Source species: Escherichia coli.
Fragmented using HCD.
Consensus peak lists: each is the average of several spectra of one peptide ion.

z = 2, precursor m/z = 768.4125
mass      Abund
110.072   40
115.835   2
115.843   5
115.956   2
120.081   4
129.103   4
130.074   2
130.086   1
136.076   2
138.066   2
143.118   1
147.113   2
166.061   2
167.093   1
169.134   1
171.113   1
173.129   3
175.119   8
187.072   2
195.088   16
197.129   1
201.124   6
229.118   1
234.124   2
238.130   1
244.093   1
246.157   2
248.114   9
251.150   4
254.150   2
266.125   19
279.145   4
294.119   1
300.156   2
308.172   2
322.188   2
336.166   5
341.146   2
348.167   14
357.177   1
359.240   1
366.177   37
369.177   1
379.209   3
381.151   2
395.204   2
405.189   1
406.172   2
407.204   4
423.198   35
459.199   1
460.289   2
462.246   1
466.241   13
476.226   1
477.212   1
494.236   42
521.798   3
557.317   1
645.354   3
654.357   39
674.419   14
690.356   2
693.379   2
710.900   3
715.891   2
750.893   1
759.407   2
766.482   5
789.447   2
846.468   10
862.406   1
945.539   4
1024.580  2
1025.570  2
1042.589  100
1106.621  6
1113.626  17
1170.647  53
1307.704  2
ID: DIHGAPVGDTLTLAR (confident)
Modified residues: none
Theoretical neutral mass: 1534.8104 Da
Matched intensity: 85%
Taxon: Escherichia coli
Residues the ladder does not order: T10-L11
Fragment annotation:
175.119,y1
246.157,y2
359.240,y3
460.289,y4
674.419,y6
789.447,y7
846.468,y8
945.539,y9
1042.589,y10
521.798,y10++
1113.626,y11
557.317,y11++
1170.647,y12
1307.704,y13
654.357,y13++
710.900,y14++
229.118,b2
366.177,b3
423.198,b4
494.236,b5
690.356,b7
862.406,b9
1024.580,y10-H2O
1025.570,y10-NH3
645.354,y13-H2O++
348.167,b3-H2O
405.189,b4-H2O
476.226,b5-H2O
201.124,a2
395.204,a4
466.241,a5
759.407,precursor-H2O++
167.093,int. HG-CO
169.134,int. PV-CO
195.088,int. HG
197.129,int. PV
251.150,int. IH
254.150,int. PVG
266.125,int. HGA
308.172,int. IHG
369.177,int. PVGD
379.209,int. IHGA
110.072,imm H